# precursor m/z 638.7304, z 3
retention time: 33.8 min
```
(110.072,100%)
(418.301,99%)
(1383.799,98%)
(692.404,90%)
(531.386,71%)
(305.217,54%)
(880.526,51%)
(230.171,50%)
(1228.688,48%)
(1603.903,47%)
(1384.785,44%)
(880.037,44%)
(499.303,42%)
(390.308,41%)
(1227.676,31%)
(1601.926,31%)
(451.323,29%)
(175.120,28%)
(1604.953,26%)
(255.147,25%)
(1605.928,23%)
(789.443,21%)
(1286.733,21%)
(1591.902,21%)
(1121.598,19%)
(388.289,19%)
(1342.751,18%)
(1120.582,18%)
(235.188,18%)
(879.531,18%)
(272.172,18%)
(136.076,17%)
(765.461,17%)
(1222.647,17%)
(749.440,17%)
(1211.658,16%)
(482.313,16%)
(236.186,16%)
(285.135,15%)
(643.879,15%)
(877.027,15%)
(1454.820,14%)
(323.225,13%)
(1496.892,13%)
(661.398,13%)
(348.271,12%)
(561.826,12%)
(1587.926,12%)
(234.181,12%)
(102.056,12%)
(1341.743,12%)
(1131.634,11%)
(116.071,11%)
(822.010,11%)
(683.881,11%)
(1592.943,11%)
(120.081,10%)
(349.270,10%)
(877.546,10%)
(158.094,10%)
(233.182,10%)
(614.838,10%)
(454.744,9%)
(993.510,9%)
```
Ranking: {"[TMTpro]-ILPPEK[TMTpro]EGGLPR": "99%"}
PTMs: a TMTpro tag on the N-terminus and a TMTpro tag on K6; Elemental formula: C75[13C]14H150N18[15N]4O23; Theoretical neutral mass: 1913.1595 Da; Precursor mass error: +5.1 ppm; Bonds covered: 7 of 11; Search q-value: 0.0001; Protein's organism: Mus musculus; Neutral mass: 1913.169 Da; Stretches of unproven order: P4-E7
Explained peaks:
- imm. E, 102.056
- y1-NH3, 158.094
- y1, 175.120
- y2-NH3, 255.147
- y2, 272.172
- intact tag, 305.217
- a1, 390.308
- b1, 418.301
- y5, 499.303
- b2, 531.386
- y9^2, 643.879
- y10-NH3^2, 683.881
- y10^2, 692.404
- b9^2, 765.461
- b10^2, 822.010
- y9, 1286.733
- y10, 1383.799
- y11, 1496.892

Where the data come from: Material from Mus musculus was analysed. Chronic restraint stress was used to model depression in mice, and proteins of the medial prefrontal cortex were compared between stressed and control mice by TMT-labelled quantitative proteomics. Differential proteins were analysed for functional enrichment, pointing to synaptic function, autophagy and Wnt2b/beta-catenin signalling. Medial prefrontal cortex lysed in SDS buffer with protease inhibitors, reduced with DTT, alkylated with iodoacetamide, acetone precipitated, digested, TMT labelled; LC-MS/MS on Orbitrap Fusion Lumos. The sample: material: medial prefrontal cortex. Digestion was done with trypsin. Source instrument: Orbitrap Fusion Lumos.